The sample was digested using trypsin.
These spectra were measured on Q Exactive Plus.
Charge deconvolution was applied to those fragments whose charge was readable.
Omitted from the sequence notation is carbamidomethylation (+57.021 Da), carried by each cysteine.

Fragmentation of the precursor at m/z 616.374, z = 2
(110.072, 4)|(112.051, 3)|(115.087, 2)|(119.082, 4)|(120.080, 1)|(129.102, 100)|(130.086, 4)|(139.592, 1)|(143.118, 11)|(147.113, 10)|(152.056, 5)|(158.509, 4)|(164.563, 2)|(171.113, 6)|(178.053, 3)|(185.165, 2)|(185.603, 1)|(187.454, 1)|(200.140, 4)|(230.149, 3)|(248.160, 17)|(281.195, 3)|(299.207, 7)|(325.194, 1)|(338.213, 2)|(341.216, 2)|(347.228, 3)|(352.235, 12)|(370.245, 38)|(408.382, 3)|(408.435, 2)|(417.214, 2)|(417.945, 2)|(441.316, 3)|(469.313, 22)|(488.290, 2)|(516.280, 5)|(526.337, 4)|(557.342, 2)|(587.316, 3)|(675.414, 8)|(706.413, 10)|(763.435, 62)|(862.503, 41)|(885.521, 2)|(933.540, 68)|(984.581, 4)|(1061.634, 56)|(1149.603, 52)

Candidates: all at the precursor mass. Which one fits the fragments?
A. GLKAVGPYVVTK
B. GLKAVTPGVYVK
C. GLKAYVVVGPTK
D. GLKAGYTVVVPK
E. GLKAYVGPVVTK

GLKAVGPYVVTK (A). Count of matched b and y ions: 15 for A, 9 for B, 9 for C, 7 for D and 11 for E.

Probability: 0.99
Explained peaks:
ion	m/z
y1-H2O	129.102
y1-NH3	130.086
a2	143.118
y1	147.113
b2	171.113
internal KA	200.140
y2-H2O	230.149
y2	248.160
b3-H2O	281.195
b3	299.207
y3	347.228
b4-H2O	352.235
b4	370.245
internal VGPY	417.214
a5	441.316
b5	469.313
b6	526.337
y6	706.413
y7	763.435
y8	862.503
b9	885.521
y9	933.540
b10	984.581
y10	1061.634